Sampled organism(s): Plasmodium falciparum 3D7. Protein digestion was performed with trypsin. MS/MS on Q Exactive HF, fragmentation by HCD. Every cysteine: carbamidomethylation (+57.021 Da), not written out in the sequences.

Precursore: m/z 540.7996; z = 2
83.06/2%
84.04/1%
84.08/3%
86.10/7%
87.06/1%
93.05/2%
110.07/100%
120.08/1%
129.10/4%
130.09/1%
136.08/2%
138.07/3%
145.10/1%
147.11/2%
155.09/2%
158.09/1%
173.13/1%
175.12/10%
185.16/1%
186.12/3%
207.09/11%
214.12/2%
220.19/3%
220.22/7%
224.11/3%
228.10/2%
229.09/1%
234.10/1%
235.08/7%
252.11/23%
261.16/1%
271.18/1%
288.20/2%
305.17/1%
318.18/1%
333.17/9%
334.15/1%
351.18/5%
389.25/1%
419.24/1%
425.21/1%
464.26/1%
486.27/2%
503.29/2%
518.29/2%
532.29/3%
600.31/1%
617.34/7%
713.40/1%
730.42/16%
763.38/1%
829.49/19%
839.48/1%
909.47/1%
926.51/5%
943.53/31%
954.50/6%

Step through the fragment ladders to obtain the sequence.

From precursor m/z 540.7996 and charge 2+, the neutral mass comes to 1079.585 Da.

y series, read from the C-terminus, starting from water plus a proton (19.018):
y1 175.12: +156.10 = R
y2 288.20: +113.08 = L/I
y3 389.25: +101.05 = T
y4 503.29: +114.04 = N
y5 617.34: +114.05 = N
y6 730.42: +113.08 = L/I
y7 829.49: +99.07 = V
y8 943.53: +114.04 = N
Between the last y ion and the whole peptide (MH+): 137.06 = H

Starting from a proton (1.007), the b series reads from the N-terminus:
b2 252.11: +251.10 = a gap that could be H + N
b3 351.18: +99.07 = V
b4 464.26: +113.08 = L/I

The peptide matched here is HNVLNNTIR; its mass is calculated as 1079.584 Da. The steps do not tell L from I, so the letters chosen there are not shown by the ladders.

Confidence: 0.99
Peak labels:
- y1, 175.12
- y2, 288.20
- y3, 389.25
- y4, 503.29
- y5, 617.34
- y6, 730.42
- y7, 829.49
- y8, 943.53
- b2, 252.11
- b3, 351.18
- b4, 464.26
- y1-17, 158.09
- y2-17, 271.18
- y4-17, 486.27
- y5-17, 600.31
- y6-17, 713.40
- y8-17, 926.51
- b2-18, 234.10
- b2-17, 235.08
- b3-18, 333.17
- b3-17, 334.15
- a2, 224.11
- precursor-17^2, 532.29
- internal NV-28, 186.12
- internal NV, 214.12
- internal NN, 229.09
- imm. L/I, 86.10
- imm. N, 87.06
- imm. H, 110.07